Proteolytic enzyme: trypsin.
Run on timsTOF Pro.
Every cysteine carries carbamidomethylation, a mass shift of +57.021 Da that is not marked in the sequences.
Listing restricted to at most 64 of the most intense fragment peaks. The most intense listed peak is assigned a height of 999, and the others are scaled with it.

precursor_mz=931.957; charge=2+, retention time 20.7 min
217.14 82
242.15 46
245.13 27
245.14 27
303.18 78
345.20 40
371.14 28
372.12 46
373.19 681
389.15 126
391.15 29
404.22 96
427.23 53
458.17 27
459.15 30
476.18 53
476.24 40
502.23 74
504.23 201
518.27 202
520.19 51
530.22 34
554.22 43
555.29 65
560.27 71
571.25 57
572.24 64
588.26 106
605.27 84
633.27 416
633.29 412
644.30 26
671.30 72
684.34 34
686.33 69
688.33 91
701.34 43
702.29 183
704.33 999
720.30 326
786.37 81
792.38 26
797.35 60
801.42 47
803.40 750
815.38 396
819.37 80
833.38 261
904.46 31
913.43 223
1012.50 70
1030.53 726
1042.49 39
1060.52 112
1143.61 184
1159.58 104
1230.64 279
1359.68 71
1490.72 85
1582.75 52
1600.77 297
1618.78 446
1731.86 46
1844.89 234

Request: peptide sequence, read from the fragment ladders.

Taking the precursor at m/z 931.957 with its charge of 2+, we get a neutral mass of 1861.899 Da.

y ladder, starting at 19.018 for water plus a proton, read from the C-terminus:
y 303.18: +284.16 = a gap consistent with Q + R
y 404.22: +101.04 = T
y 518.27: +114.05 = N
y 633.29: +115.02 = D
y 704.33: +71.04 = A
y 803.40: +99.07 = V
y 1030.53: +227.13 = a gap consistent with A + R, or L/I + N, or Q + V
y 1143.61: +113.08 = L/I
y 1359.68: +216.07 = a gap consistent with D + T, or E + S
y 1490.72: +131.04 = M
y 1618.78: +128.06 = Q
y 1731.86: +113.08 = L/I
The whole peptide (MH+) lies 131.05 above the last y ion, matching M

The b ladder begins at 1.007 (a proton) and is read from the N-terminus:
b2 245.13: +244.12 = a gap consistent with F + P, or L/I + M
b3 373.19: +128.06 = Q
b4 504.23: +131.04 = M
b5 633.27: +129.04 = E
b6 720.30: +87.03 = S
b7 833.38: +113.08 = L/I
b9 1060.52: +227.14 = a gap consistent with A + R, or L/I + N, or Q + V
b10 1159.58: +99.06 = V

That gives MLQMESL<227.14>VADNT<284.16>; these steps do not settle the rest. Each L may be isoleucine.

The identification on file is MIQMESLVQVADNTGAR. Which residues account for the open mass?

The gap of 227.14 is VQ, calculated 227.127.
The gap of 284.16 is GAR, calculated 284.160.
Whole peptide: calculated 1861.903 Da, measured 1861.899.

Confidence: 0.99
Marked peaks: y3 = 303.18, y4 = 404.22, y5 = 518.27, y6 = 633.29, y7 = 704.33, y8 = 803.40, y10 = 1030.53, y11 = 1143.61, y13 = 1359.68, y14 = 1490.72, y15 = 1618.78, y16 = 1731.86, b2 = 245.13, b3 = 373.19, b4 = 504.23, b5 = 633.27, b6 = 720.30, b7 = 833.38, b9 = 1060.52, b10 = 1159.58, y7-H2O = 686.33, y8-NH3 = 786.37, y9-H2O = 913.43, y15-H2O = 1600.77, b6-H2O = 702.29, b7-H2O = 815.38, b9-H2O = 1042.49, a2 = 217.14, a3 = 345.20, a4 = 476.24, a5 = 605.27, IQ internal = 242.15, QME-H2O internal = 371.14, QME internal = 389.15, QMES internal = 476.18, IQME internal = 502.23